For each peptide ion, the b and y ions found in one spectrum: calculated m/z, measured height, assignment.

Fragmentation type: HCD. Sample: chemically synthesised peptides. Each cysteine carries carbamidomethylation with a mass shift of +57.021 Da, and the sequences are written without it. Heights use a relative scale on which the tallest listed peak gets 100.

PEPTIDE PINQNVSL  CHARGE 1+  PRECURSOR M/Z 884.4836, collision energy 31
211.1441=26 = b(2);
219.1339=5 = y(2);
325.1870=78 = b(3);
453.2456=76 = b(4);
567.2885=100 = b(5);
666.3569=79 = b(6);
753.3890=12 = b(7)

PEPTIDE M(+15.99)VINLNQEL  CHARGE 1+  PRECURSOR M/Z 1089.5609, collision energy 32
247.1111=86 = b(2);
360.1952=100 = b(3);
389.2031=16 = y(3);
474.2381=87 = b(4);
503.2460=13 = y(4);
587.3221=97 = b(5);
701.3651=22 = b(6);
829.4236=17 = b(7)

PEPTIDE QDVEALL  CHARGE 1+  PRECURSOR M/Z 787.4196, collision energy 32
244.0928=100 = b(2);
245.1860=12 = y(2);
343.1612=91 = b(3);
472.2038=42 = b(4);
543.2409=65 = b(5);
656.3250=17 = b(6)

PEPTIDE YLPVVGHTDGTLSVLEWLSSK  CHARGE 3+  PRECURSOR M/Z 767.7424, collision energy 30
147.1128=6 = y(1);
234.1448=12 = y(2);
277.1547=29 = b(2);
321.1768=39 = y(3);
431.7371=3 = y(7)^2;
434.2609=19 = y(4);
620.3402=39 = y(5);
749.3828=49 = y(6);
768.4012=14 = y(14)^2;
836.9307=5 = y(15)^2;
862.4669=72 = y(7);
865.4414=15 = y(16)^2;
914.9756=15 = y(17)^2;
934.4831=2 = b(17)^2;
961.5353=18 = y(8);
964.5098=5 = y(18)^2;
1013.0362=100 = y(19)^2;
1048.5674=38 = y(9);
1161.6514=6 = y(10);
1319.7206=5 = y(12);
1434.7474=6 = y(13);
1535.7952=6 = y(14)

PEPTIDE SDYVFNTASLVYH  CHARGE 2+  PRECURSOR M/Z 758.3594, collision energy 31
156.0768=23 = y(1);
203.0663=13 = b(2);
319.1401=38 = y(2);
366.1296=100 = b(3);
418.2085=17 = y(3);
465.1980=17 = b(4);
531.2925=6 = y(4);
612.2664=3 = b(5);
618.3246=12 = y(5);
689.3617=11 = y(6);
790.4094=11 = y(7);
904.4523=18 = y(8);
1051.5208=32 = y(9);
1150.5891=6 = y(10)

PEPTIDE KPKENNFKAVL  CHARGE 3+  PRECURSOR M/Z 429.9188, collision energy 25
132.1019=43 = y(1);
226.1550=7 = b(2);
231.1703=7 = y(2);
299.1714=2 = b(5)^2;
356.1928=2 = b(6)^2;
403.2320=2 = y(7)^2;
429.7271=21 = b(7)^2;
493.7745=6 = b(8)^2;
529.2931=21 = b(9)^2;
531.8007=4 = y(9)^2;
577.3708=7 = y(5);
578.8273=40 = b(10)^2;
580.3271=100 = y(10)^2;
691.4138=2 = y(6);
858.4468=6 = b(7);
934.4993=2 = y(8)

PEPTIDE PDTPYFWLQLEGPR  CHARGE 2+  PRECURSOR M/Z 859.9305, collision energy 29
175.1190=2 = y(1);
213.0870=76 = b(2);
272.1717=5 = y(2);
314.1347=76 = b(3);
329.1932=42 = y(3);
411.1874=2 = b(4);
458.2358=16 = y(4);
571.3198=23 = y(5);
574.2507=14 = b(5);
654.8404=2 = y(10)^2;
699.3784=46 = y(6);
703.3668=33 = y(11)^2;
721.3192=10 = b(6);
753.8906=21 = y(12)^2;
812.4625=69 = y(7);
907.3985=6 = b(7);
998.5418=100 = y(8);
1020.4825=4 = b(8);
1145.6102=80 = y(9);
1148.5411=2 = b(9);
1308.6736=28 = y(10);
1405.7263=93 = y(11);
1506.7739=10 = y(12);
1621.8009=7 = y(13)

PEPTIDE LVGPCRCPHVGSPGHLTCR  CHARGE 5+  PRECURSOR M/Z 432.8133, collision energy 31
175.1190=22 = y(1);
213.1598=9 = b(2);
335.1496=12 = y(2);
343.6738=35 = y(5)^2;
372.1845=4 = y(6)^2;
420.7109=43 = y(7)^2;
436.1973=90 = y(3);
464.2269=9 = y(8)^2;
492.7376=12 = y(9)^2;
493.2311=4 = y(13)^3;
539.2577=3 = b(9)^2;
542.2719=16 = y(10)^2;
549.2814=100 = y(4);
598.6083=4 = y(15)^3;
610.8013=4 = y(11)^2;
630.9593=7 = y(16)^3;
649.9664=9 = y(17)^3;
686.3403=19 = y(5);
743.3617=15 = y(6);
840.4145=11 = y(7);
984.4680=15 = y(9);
1083.5364=3 = y(10)

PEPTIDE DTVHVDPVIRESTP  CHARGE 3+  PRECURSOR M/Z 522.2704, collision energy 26
116.0706=98 = y(1);
217.0819=3 = b(2);
217.1183=5 = y(2);
334.1559=3 = b(6)^2;
382.6823=7 = b(7)^2;
432.2165=2 = b(8)^2;
449.7533=2 = y(8)^2;
453.2092=10 = b(4);
552.2776=9 = b(5);
566.8091=3 = b(10)^2;
589.2940=5 = y(5);
631.3304=5 = b(11)^2;
667.3046=24 = b(6);
674.8464=35 = b(12)^2;
702.3781=23 = y(6);
725.3702=100 = b(13)^2;
764.3574=13 = b(7);
863.4258=4 = b(8)

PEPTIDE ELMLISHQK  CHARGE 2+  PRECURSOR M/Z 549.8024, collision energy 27
147.1128=10 = y(1);
243.1339=71 = b(2);
275.1714=14 = y(2);
363.2189=9 = y(6)^2;
374.1744=36 = b(3);
412.2303=16 = y(3);
428.7391=56 = y(7)^2;
485.2811=13 = y(8)^2;
487.2585=14 = b(4);
499.2623=88 = y(4);
600.3425=3 = b(5);
612.3464=100 = y(5);
725.4304=88 = y(6);
856.4709=99 = y(7);
952.4921=3 = b(8)

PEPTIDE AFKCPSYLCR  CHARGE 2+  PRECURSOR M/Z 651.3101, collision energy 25
175.1190=2 = y(1);
219.1128=4 = b(2);
335.1496=2 = y(2);
347.2078=11 = b(3);
448.2337=2 = y(3);
478.2099=8 = y(7)^2;
507.2384=48 = b(4);
542.2573=56 = y(8)^2;
611.2970=2 = y(4);
615.7916=10 = y(9)^2;
698.3290=3 = y(5);
795.3818=100 = y(6);
955.4124=62 = y(7);
1083.5074=9 = y(8)

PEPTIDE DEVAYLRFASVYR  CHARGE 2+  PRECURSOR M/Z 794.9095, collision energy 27
175.1190=33 = y(1);
245.0768=23 = b(2);
338.1823=5 = y(2);
344.1452=16 = b(3);
415.1823=11 = b(4);
506.2903=3 = y(8)^2;
524.2827=7 = y(4);
578.2457=4 = b(5);
587.8220=4 = y(9)^2;
595.3198=7 = y(5);
623.3406=6 = y(10)^2;
672.8748=63 = y(11)^2;
737.3961=100 = y(12)^2;
742.3882=13 = y(6);
847.4308=5 = b(7);
1152.5684=5 = b(10);
1251.6368=10 = b(11);
1414.7002=13 = b(12)

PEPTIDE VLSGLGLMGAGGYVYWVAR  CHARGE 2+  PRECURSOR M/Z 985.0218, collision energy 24
175.1190=7 = y(1);
213.1598=8 = b(2);
246.1561=14 = y(2);
345.2245=13 = y(3);
357.2133=17 = b(4);
470.2973=10 = b(5);
527.3188=19 = b(6);
531.3038=16 = y(4);
640.4028=30 = b(7);
694.3671=20 = y(5);
771.4433=18 = b(8);
793.4355=12 = y(6);
806.9189=3 = y(15)^2;
828.4648=7 = b(9);
835.4296=9 = y(16)^2;
878.9456=14 = y(17)^2;
899.5019=11 = b(10);
935.4876=3 = y(18)^2;
956.5234=10 = b(11);
1013.5203=19 = y(8);
1070.5417=63 = y(9);
1141.5789=18 = y(10);
1176.6082=4 = b(13);
1198.6003=100 = y(11);
1275.6765=3 = b(14);
1329.6409=65 = y(12);
1438.7399=2 = b(15);
1442.7250=14 = y(13);
1499.7463=35 = y(14);
1624.8192=2 = b(16);
1669.8519=2 = y(16);
1756.8839=5 = y(17)

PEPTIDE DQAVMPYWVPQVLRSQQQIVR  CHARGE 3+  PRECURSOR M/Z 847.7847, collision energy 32
175.1190=7 = y(1);
244.0928=42 = b(2);
315.1299=60 = b(3);
414.1983=19 = b(4);
545.2388=2 = b(5);
726.4257=14 = y(12)^2;
775.9599=6 = y(13)^2;
858.4792=1 = y(7);
868.9996=7 = y(14)^2;
950.5312=5 = y(15)^2;
999.0576=100 = y(16)^2;
1064.5779=46 = y(17)^2;
1114.1121=11 = y(18)^2;
1149.6306=11 = y(19)^2